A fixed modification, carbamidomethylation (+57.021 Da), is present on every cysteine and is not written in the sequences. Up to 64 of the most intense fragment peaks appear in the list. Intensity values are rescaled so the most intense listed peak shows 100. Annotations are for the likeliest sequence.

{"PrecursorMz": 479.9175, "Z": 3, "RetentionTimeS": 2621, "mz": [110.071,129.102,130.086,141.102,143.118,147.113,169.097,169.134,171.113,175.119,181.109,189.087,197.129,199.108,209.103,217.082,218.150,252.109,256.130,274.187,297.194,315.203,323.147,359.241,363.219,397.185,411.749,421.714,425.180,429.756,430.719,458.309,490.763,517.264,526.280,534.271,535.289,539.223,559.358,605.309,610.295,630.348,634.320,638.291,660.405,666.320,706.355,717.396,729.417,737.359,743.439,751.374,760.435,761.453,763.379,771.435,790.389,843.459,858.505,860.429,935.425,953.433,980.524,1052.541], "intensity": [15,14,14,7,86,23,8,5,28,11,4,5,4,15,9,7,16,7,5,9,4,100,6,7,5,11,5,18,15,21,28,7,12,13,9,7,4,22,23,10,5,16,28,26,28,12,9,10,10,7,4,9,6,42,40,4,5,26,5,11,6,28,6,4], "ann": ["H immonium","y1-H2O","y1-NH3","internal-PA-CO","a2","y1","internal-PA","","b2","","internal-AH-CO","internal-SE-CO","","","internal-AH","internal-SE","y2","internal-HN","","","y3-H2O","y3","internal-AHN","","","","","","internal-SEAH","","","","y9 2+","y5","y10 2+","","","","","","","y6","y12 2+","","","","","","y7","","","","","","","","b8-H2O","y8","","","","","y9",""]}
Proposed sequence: AVSEAHNVLSDPAK (prob. 99%)
Mods: none
Elemental formula: C61H100N18O22
Intensity explained: 51%
Bonds covered: 10 of 13
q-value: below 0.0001
Source protein: Chaperone protein DnaJ 1 (dnaJ1, P9WNV9)
Location: 54-67
Order not fixed by the main ion series: A1-V2, S3-E4, S10-D11
Apparently also in the isolation window: VPGTAMEVR, charge 2, m/z 480.25; its peaks: y1 175.119, b2 197.129, y2 274.187, y4 534.271, y5 605.309, y6 706.355, y7 763.379, y8 860.429

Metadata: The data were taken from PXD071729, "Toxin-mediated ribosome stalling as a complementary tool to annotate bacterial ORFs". Source species: Mycobacterium tuberculosis H37Rv. Digestion of the proteins employed trypsin. Run on Orbitrap Eclipse.